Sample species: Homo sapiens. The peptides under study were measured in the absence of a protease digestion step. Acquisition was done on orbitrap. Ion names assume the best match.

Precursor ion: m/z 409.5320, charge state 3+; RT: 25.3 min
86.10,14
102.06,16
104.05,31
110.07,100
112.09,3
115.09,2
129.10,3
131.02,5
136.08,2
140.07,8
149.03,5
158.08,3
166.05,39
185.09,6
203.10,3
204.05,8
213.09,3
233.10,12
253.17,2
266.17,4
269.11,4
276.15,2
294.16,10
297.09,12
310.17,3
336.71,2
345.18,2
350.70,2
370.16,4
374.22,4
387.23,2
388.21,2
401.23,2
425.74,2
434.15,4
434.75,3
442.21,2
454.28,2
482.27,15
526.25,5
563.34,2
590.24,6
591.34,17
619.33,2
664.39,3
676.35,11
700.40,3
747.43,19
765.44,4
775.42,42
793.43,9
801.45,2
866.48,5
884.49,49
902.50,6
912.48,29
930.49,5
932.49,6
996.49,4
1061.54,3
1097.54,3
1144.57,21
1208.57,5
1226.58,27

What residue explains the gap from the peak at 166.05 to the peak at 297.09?
Here the gap is 131.04, a match for methionine (M) with its residue mass of 131.04.

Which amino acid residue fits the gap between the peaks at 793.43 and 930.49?
Between the peaks lies a gap of 137.06, matching histidine (H), for which the residue mass is 137.06.

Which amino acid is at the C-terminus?
Methionine, symbol M.

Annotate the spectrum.
* 166.05 = y1 +M(ox)
* 297.09 = y2 +M
* 434.15 = y3 +H
* 590.24 = y5 +GV
* 442.21 = y7 2+ +RH
* 996.49 = y8 +I
* 1097.54 = y9 +T
* 793.43 = b7
* 930.49 = b8 +H
* 1061.54 = b9 +M
* 233.10 = y2-CH4SO
* 370.16 = y3-CH4SO
* 526.25 = y5-CH4SO
* 932.49 = y8-CH4SO
* 213.09 = b2-H2O
* 482.27 = b4-H2O
* 619.33 = b5-H2O
* 310.17 = b5-H2O 2+
* 676.35 = b6-H2O
* 775.42 = b7-H2O
* 388.21 = b7-H2O 2+
* 912.48 = b8-H2O
* 102.06 = a1
* 203.10 = a2
* 765.44 = a7
* 902.50 = a8
* 1226.58 = prec
* 269.11 = int HM
* 294.16 = int HGV
* 86.10 = immonium L/I
* 104.05 = immonium M
* 110.07 = immonium H
* 112.09 = immonium R-NH3

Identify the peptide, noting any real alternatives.
ETIRHGVHMM(ox)
Reliability: 0.99

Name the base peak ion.
m/z 110.07 is assigned as immonium H, that is, the immonium ion of histidine.